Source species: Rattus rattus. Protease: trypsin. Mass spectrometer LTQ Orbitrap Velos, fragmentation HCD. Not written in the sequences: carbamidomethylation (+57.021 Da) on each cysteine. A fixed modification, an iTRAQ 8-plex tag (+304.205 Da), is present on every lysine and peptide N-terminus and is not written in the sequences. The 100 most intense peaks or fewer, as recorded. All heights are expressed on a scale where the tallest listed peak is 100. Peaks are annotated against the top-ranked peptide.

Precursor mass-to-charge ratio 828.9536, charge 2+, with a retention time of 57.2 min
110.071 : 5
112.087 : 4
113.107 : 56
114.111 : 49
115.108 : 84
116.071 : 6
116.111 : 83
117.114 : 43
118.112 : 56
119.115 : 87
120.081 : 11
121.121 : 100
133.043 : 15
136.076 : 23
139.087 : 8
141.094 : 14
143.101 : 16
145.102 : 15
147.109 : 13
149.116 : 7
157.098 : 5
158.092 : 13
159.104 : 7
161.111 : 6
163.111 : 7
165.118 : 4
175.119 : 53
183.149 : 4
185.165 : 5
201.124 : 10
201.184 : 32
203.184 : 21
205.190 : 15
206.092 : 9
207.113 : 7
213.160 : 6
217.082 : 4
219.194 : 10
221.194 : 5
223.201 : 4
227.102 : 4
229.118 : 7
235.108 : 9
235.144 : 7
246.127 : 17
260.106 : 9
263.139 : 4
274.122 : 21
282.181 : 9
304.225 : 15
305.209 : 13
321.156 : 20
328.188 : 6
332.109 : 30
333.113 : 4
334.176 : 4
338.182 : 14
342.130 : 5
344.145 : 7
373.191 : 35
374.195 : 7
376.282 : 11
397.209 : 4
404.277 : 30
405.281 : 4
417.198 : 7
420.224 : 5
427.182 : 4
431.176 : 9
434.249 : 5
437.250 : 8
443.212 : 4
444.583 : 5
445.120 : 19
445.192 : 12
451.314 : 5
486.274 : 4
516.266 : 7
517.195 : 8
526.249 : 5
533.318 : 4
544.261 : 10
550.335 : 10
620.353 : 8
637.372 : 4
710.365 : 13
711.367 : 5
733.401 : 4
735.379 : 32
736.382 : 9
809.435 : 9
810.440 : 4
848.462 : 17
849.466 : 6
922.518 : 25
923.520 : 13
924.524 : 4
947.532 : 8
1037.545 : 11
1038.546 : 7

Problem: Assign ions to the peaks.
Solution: 112.087 imm. R-NH3, 113.107 reporter ion, 114.111 reporter ion, 115.108 reporter ion, 116.111 reporter ion, 117.114 reporter ion, 118.112 reporter ion, 119.115 reporter ion, 121.121 reporter ion, 133.043 imm. C(cam), 136.076 imm. Y, 158.092 y1-NH3, 175.119 y1, 305.209 intact tag, 321.156 y2-NH3, 328.188 internal DLV, 332.109 internal TDD, 333.113 internal TDD M+1, 338.182 y2, 344.145 internal DDL, 373.191 internal LVC, 374.195 internal LVC M+1, 376.282 a1, 404.277 b1, 405.281 b1 M+1, 420.224 y3-NH3, 437.250 y3, 443.212 internal DDLV, 445.192 internal TDDL, 486.274 internal LVCL, 550.335 y4, 620.353 b3, 710.365 y5, 711.367 y5 M+1, 735.379 b4, 736.382 b4 M+1, 809.435 y6, 810.440 y6 M+1, 848.462 b5, 849.466 b5 M+1, 922.518 y7, 923.520 y7 M+1, 924.524 y7 M+2, 947.532 b6, 1037.545 y8, 1038.546 y8 M+1

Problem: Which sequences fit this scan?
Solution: VTDDLVCLVYR
ID confidence: very high, 99%
Could also be: none in contention

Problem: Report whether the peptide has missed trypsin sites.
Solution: No.

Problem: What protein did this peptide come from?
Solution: Signal recognition particle 9 kDa protein (Srp9, A6JGK9, Rattus norvegicus), residues 42 to 52.